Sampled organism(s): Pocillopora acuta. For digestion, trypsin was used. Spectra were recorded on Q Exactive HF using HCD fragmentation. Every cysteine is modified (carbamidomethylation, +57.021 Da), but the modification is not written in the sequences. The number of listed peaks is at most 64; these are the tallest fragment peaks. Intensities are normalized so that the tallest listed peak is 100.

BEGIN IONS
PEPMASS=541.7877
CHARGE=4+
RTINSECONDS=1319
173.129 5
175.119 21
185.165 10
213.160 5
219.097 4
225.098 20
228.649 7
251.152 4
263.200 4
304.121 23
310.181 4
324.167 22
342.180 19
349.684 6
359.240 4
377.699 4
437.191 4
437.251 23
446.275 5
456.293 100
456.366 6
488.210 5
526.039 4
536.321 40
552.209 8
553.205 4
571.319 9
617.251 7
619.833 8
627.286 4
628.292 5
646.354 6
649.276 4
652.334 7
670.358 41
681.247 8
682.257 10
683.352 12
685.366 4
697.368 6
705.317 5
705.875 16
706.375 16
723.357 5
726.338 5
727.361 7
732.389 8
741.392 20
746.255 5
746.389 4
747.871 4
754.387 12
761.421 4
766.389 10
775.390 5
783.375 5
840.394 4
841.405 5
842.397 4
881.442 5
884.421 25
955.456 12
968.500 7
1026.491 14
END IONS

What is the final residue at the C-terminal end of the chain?
Arginine [R].

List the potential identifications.
SHVIVM(+15.99)AATNRPNSVDPALR 99%

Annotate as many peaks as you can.
175.119 = y1 | 359.240 = y3 | 456.293 = y4 | 228.649 = y4²⁺ | 571.319 = y5 | 619.833 = y11²⁺ | 670.358 = y12²⁺ | 705.875 = y13²⁺ | 741.392 = y14²⁺ | 225.098 = b2 | 324.167 = b3 | 437.251 = b4 | 536.321 = b5 | 683.352 = b6 | 342.180 = b6²⁺ | 754.387 = b7 | 377.699 = b7²⁺ | 747.871 = b14²⁺ | 697.368 = y13-NH3²⁺ | 732.389 = y14-H2O²⁺ | 185.165 = VI-CO internal | 213.160 = VI internal | 706.375 = y13²⁺ M+1
Another precursor seems to contribute: FLHDNVNVEDM(+15.99)DR (3+), giving 552.209 = y4 | 627.286 = b5 | 681.247 = y5 | 840.394 = b7